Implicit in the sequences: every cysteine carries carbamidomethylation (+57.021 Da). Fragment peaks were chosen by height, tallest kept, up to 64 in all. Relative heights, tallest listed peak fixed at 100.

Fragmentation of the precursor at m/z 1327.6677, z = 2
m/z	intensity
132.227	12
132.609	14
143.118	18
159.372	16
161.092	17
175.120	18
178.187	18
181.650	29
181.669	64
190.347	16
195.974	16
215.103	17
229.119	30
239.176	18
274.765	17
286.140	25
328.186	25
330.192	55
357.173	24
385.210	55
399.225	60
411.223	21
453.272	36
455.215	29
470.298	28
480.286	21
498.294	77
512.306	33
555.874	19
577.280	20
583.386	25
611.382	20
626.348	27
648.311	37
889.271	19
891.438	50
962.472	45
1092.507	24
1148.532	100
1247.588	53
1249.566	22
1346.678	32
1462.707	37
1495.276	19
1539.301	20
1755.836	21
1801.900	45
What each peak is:
m/z 175.12: y(1) +R
m/z 577.28: y(5)
m/z 648.31: y(6) +A
m/z 891.44: y(9) +GSV
m/z 962.47: y(10) +A
m/z 1148.53: y(12) +GE
m/z 1247.59: y(13) +V
m/z 1346.68: y(14) +V
m/z 385.21: b(4)
m/z 498.29: b(5) +L
m/z 611.38: b(6) +L
m/z 480.29: b(5)-H2O
m/z 143.12: a(2)
m/z 470.30: a(5)
m/z 583.39: a(6)
m/z 286.14: VGE internal
m/z 328.19: LVD internal
m/z 399.23: DLLG internal
m/z 455.22: DPEL internal
Best candidate: GLVDLLGADPELDVVGEAGSVAEAMAR
Match confidence: fairly confident
Lower-ranked matches: nothing close
PTMs: none
Chemical formula: C113H188N30O41S
Calculated mass: 2653.3269 Da
Mass error: -2.3 ppm
Protein: DNA-binding transcriptional activator DevR/DosR (devR, P9WMF9)
Protein's organism: Mycobacterium tuberculosis
Precursor neutral mass: 2653.321 Da
Order taken from the database: G1-D4, G7-D13, G16-E17, G19-V21, E23-A26

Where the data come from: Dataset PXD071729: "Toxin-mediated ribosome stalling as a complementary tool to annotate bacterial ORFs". The sample was obtained from Mycobacterium tuberculosis H37Rv. Peptides were generated by digestion with trypsin. Measured on Orbitrap Eclipse.